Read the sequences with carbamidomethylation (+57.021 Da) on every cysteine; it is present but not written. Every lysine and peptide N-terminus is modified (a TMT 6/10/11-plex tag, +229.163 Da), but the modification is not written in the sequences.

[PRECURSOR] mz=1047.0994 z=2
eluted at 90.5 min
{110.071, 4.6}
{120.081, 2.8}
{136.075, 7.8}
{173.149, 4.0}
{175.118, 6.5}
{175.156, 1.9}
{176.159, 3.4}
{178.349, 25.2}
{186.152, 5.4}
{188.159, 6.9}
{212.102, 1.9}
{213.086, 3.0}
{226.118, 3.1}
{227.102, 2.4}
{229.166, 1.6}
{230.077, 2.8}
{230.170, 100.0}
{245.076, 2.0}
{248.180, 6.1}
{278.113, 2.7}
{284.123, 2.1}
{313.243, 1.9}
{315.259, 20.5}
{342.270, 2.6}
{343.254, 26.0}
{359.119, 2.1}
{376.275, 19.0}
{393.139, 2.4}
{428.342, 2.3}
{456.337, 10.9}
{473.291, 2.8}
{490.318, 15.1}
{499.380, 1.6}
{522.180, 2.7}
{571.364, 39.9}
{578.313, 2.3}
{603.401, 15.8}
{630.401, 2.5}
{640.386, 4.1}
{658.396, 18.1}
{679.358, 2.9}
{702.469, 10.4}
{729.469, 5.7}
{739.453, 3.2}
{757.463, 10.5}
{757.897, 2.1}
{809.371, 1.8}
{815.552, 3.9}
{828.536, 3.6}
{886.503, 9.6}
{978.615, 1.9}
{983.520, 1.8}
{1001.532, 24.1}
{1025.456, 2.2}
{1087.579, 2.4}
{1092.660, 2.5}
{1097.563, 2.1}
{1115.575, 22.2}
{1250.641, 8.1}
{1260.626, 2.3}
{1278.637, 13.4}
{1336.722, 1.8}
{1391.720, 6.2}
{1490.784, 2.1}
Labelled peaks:
| m/z | ion |
|---|---|
| 136.075 | imm. Y |
| 230.077 | DN internal |
| 230.170 | cleaved tag |
| 245.076 | ED internal |
| 278.113 | NY internal |
| 315.259 | a1 |
| 343.254 | b1 |
| 359.119 | EDN internal |
| 376.275 | y1 |
| 393.139 | DNY internal |
| 428.342 | a2 |
| 456.337 | b2 |
| 473.291 | y2-NH3 |
| 490.318 | y2 |
| 522.180 | EDNY internal |
| 571.364 | b3 |
| 603.401 | y3 |
| 630.401 | a4 |
| 640.386 | b4-H2O |
| 658.396 | b4 |
| 702.469 | y4 |
| 729.469 | a5 |
| 739.453 | b5-H2O |
| 757.463 | b5 |
| 815.552 | y5 |
| 886.503 | b6 |
| 978.615 | y6 |
| 983.520 | b7-H2O |
| 1001.532 | b7 |
| 1087.579 | a8 |
| 1092.660 | y7 |
| 1097.563 | b8-H2O |
| 1115.575 | b8 |
| 1250.641 | a9 |
| 1260.626 | b9-H2O |
| 1278.637 | b9 |
| 1336.722 | y9 |
| 1391.720 | b10 |
| 1490.784 | b11 |
Potential peptides:
- ILDSVEDNYIVLNK - 99%
Modified residues: only the fixed ones
Formula: C89[13C]8H159N19[15N]2O29
Intensity explained: 81%
Bond coverage: 13 of 13
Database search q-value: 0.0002
Order not fixed by the main ion series: none

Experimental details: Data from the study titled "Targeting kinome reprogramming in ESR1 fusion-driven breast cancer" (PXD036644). Organisms in this study: Homo sapiens and Mus musculus. The peptides result from digestion with trypsin. Instrument and fragmentation method: LTQ Orbitrap, HCD.